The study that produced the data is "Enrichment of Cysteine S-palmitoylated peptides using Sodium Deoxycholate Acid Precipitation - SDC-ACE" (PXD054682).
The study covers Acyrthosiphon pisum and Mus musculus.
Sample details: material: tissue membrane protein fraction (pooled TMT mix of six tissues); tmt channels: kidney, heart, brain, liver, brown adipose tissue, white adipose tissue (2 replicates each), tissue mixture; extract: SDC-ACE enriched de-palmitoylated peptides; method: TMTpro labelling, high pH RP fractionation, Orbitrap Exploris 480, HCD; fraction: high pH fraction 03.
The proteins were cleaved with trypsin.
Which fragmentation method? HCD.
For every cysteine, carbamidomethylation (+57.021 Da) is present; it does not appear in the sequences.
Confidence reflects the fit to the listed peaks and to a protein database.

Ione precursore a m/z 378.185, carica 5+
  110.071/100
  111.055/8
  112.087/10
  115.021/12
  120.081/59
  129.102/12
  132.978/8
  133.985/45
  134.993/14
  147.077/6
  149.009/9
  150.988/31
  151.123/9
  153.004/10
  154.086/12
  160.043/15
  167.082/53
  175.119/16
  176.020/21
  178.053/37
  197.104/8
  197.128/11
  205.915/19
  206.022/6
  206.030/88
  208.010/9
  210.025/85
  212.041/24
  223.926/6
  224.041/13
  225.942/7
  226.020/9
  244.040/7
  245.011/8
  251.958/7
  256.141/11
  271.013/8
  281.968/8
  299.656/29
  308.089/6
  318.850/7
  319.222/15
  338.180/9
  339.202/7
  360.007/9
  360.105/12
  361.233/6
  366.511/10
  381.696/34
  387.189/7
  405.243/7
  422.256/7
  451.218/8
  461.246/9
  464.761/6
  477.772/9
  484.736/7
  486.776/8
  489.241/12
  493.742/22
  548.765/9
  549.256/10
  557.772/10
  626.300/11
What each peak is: 175.12 -> y1 +R | 338.18 -> y5++ | 381.70 -> y6++ +S | 493.74 -> y8++ +SH | 557.77 -> y9++ +Q | 489.24 -> b5 | 626.30 -> b6 +H | 387.19 -> b7++ +F | 451.22 -> b8++ +Q | 484.74 -> y8-H2O++ | 548.77 -> y9-H2O++ | 549.26 -> y9-NH3++ | 147.08 -> a2 | 461.25 -> a5 | 110.07 -> imm. H | 112.09 -> imm. R-NH3 | 120.08 -> imm. F
Putative IDs:
#1 SSRASHFQSHSSERQR (prob. 90%)
Elemental formula: C75H119N31O27 | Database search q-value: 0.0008 | From protein: Filaggrin-2 (FLG2, Q5D862) | Position in protein: 2322-2337 | Stretches of unproven order: S1-S5, S9-H10, S12-Q15